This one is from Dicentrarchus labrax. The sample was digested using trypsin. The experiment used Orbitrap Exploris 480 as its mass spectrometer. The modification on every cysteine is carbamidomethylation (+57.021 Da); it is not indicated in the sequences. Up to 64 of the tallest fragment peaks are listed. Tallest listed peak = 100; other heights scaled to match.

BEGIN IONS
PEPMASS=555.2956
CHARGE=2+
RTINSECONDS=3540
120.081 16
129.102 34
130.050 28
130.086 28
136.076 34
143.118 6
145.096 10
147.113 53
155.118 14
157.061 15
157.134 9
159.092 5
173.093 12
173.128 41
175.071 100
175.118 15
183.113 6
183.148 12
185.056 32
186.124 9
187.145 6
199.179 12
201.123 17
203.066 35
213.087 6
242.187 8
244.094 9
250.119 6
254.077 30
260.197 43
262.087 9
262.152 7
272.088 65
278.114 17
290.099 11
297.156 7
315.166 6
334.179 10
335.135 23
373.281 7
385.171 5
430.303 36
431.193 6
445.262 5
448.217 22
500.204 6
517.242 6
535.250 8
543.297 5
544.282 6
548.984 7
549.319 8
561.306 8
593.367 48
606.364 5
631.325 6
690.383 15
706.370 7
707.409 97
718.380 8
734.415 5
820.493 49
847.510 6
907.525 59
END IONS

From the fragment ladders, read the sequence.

For the precursor at m/z 555.2956 in charge state 2+, the neutral mass is 1108.577 Da.

The y ions, taken from the C-terminus, build up from water plus a proton (19.018):
y1 147.113: +128.095 = K
y2 260.197: +113.084 = L/I
y3 373.281: +113.084 = L/I
y4 430.303: +57.022 = G
y5 593.367: +163.064 = Y
y6 707.409: +114.042 = N
y7 820.493: +113.084 = L/I
y8 907.525: +87.032 = S
From: last y ion; to: whole peptide (MH+); difference: 202.06 = maybe A + M, or D + S; order not shown

Beginning at a proton (1.007), read the b ions from the N-terminus:
b2 203.066: +202.059 = maybe A + M, or D + S; order not shown
b3 290.099: +87.033 = S

What the steps support is <202.059>SLNYGLLK; they leave the rest open. Any L could be I.

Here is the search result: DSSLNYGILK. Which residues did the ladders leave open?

202.059 Da is DS, whose residues add up to 202.059.
Whole peptide: calculated 1108.576 Da, measured 1108.577.

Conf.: secure
Fragment ions:
mz,ion
175.071,a2+
707.409,y6+
272.088,b3-H2O+
907.525,y8+
147.113,y1+
820.493,y7+
593.367,y5+
260.197,y2+
173.128,internal SL-CO
430.303,y4+
203.066,b2+
136.076,immonium Y
129.102,y1-H2O+
185.056,b2-H2O+
130.086,y1-NH3+
335.135,internal NYG
448.217,internal LNYG
201.123,internal SL
278.114,internal NY
690.383,y6-NH3+
290.099,b3+
334.179,internal YGI
242.187,y2-H2O+
297.156,internal SLN-H2O
373.281,y3+
250.119,internal NY-CO
183.113,internal SL-H2O
315.166,internal SLN
500.204,b5-NH3+
385.171,b4-H2O+
445.262,y8-H2O++